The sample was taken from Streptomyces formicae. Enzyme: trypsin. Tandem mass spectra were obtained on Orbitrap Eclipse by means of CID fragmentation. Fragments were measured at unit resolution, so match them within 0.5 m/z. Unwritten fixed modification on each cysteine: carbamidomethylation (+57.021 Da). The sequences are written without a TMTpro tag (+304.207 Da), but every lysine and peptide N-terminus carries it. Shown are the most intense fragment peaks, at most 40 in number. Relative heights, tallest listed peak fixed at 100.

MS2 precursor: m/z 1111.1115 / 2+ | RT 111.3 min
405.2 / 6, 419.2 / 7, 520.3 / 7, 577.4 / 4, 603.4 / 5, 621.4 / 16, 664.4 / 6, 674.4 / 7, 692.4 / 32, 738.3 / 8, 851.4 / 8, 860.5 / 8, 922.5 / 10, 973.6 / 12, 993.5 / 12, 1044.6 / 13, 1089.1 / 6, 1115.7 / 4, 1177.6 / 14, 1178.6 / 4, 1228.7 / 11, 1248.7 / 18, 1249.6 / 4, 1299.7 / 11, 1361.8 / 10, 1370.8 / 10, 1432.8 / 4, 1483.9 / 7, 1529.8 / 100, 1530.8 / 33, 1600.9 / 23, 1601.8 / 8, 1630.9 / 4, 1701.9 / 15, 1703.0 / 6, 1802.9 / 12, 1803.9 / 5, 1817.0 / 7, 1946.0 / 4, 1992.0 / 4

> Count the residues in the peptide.
Number of residues: 19.

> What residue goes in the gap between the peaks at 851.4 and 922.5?
Peak-to-peak difference 71.1; matches alanine (A), residue mass 71.0.

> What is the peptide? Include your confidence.
NTTAPALAALAALFADETR
Certainty: 99%

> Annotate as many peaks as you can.
405.2 y3 | 419.2 b1 | 603.4 b3-H2O | 621.4 b3 | 664.4 a4 | 674.4 b4-H2O | 692.4 b4 | 738.3 y6 | 851.4 y7 | 860.5 b6 | 922.5 y8 | 973.6 b7 | 993.5 y9 | 1044.6 b8 | 1115.7 b9 | 1177.6 y11 | 1178.6 y11 isotope | 1228.7 b10 | 1248.7 y12 | 1249.6 y12 isotope | 1299.7 b11 | 1361.8 y13 | 1370.8 b12 | 1432.8 y14 | 1483.9 b13 | 1529.8 y15 | 1530.8 y15 isotope | 1600.9 y16 | 1601.8 y16 isotope | 1630.9 b14 | 1701.9 y17 | 1703.0 y17 isotope | 1802.9 y18 | 1803.9 y18 isotope | 1817.0 b16 | 1946.0 b17

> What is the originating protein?
Transcriptional regulator, ArsR family (KY5_1567, A0A291Q513), residues 8 to 26.